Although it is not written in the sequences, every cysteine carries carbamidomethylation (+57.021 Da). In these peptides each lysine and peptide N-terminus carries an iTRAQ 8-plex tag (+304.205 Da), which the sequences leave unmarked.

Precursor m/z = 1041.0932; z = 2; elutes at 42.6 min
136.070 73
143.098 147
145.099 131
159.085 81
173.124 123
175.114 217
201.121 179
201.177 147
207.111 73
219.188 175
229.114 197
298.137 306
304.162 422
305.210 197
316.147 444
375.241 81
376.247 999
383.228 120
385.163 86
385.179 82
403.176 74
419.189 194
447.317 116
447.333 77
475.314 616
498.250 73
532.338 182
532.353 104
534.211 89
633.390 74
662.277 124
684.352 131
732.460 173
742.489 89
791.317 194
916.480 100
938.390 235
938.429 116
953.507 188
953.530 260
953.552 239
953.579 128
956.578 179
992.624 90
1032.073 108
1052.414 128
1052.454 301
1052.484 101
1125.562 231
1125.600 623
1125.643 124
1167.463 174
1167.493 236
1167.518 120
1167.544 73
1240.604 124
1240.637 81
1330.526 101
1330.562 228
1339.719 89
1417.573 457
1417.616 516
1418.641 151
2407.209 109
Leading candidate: AVGPIVDGDAVVTFNFR [0.99]
Modifications: only the fixed ones
Chemical formula: C88[13C]7H149N24[15N]O27
Theoretical neutral mass: 2080.1260 Da
Precursor error: +22.0 ppm
Intensity explained: 25%
Fragment assignments:
376.247  b1
447.317  a2
475.314  b2
532.338  b3
684.352  y5
742.489  b5
953.530  y8
956.578  b7
1032.073  precursor-H2O²⁺
1125.562  y10
1240.604  y11

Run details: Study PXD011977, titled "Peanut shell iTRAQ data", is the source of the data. This sample is of Arachis hypogaea origin. Proteolytic enzyme: trypsin. The data come from TripleTOF 5600.